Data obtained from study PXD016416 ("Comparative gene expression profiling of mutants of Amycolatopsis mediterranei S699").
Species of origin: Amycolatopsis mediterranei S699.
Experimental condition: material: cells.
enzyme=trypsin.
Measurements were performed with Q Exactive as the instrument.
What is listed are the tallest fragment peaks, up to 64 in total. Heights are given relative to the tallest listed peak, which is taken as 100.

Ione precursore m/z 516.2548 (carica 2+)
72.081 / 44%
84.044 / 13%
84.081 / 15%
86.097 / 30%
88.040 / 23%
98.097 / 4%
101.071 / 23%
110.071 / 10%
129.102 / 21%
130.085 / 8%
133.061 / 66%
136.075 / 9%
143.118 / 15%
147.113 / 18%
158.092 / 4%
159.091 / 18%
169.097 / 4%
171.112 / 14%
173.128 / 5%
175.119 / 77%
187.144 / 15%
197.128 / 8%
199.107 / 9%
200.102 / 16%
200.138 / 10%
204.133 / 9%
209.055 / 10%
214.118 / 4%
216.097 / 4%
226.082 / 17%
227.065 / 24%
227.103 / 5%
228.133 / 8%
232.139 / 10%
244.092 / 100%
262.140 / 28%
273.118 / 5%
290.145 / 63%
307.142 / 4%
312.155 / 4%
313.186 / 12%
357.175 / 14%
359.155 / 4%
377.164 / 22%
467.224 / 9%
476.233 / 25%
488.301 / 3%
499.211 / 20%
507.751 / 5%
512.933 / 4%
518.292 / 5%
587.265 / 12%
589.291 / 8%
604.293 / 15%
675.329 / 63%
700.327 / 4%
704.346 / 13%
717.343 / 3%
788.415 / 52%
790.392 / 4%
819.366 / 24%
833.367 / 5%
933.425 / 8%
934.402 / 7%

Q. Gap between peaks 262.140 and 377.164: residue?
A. A gap of 115.024 fits aspartate (D), residue mass 115.027.

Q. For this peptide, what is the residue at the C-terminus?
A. Lysine, i.e. K.

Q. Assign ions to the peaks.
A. imm. V 72.08 | imm. Q-NH3 84.04 | imm. K-NH3 84.08 | imm. L/I 86.10 | a1 88.04 | imm. Q 101.07 | y1-H2O 129.10 | y1-NH3 130.09 | y1 147.11 | internal-AQ 200.10 | internal-QV-CO 200.14 | a2 216.10 | b2-H2O 226.08 | b2-NH3 227.07 | internal-QV 228.13 | b2 244.09 | y2 262.14 | internal-QLA 313.19 | b3 357.18 | y3-H2O 359.16 | y3 377.16 | y4 476.23 | y5-NH3 587.27 | y5 604.29 | y6 675.33 | y7 788.42

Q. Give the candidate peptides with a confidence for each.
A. {"DQLAQVDDK": "confident"}

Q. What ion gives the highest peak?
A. The annotation at m/z 244.092 is b2, which stands for the first 2 residues (DQ), charge 1+.

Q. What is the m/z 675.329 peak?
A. The ion observed at m/z 675.329 is y6. It represents the last 6 residues (AQVDDK), charge 1+.

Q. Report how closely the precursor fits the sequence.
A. We calculate m/z 516.2538, so the error is +1.9 ppm.